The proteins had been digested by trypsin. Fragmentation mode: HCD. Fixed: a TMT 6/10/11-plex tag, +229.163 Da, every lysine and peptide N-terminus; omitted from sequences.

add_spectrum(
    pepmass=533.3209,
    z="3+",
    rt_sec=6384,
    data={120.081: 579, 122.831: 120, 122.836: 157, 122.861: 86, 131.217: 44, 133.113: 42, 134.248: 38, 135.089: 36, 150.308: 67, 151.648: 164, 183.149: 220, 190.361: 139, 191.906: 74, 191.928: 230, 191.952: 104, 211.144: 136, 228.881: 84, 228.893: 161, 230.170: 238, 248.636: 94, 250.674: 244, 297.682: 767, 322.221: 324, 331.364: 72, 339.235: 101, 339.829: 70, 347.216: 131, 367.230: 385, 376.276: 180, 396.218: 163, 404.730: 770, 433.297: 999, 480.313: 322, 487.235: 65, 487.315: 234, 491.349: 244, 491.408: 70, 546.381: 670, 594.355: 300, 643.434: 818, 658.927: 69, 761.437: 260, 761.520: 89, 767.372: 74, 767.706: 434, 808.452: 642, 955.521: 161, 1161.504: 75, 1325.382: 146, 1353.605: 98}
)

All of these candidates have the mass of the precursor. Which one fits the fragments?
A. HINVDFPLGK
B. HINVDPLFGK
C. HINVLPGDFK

Final answer: A, HINVDFPLGK. Matched b and y ions per candidate: 13 for A, 9 for B and 6 for C.

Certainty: 99%
Matched peaks:
ion	m/z
y2	433.297
y4	643.434
b5²⁺	404.730
b3²⁺	297.682
y3	546.381
b5	808.452
imm. F	120.081
b1	367.230
y4²⁺	322.221
b2	480.313
b3	594.355
cleaved tag	230.170
PL-CO internal	183.149
y1	376.276
b5-NH3²⁺	396.218
b6	955.521
PL internal	211.144
b4²⁺	347.216
a1	339.235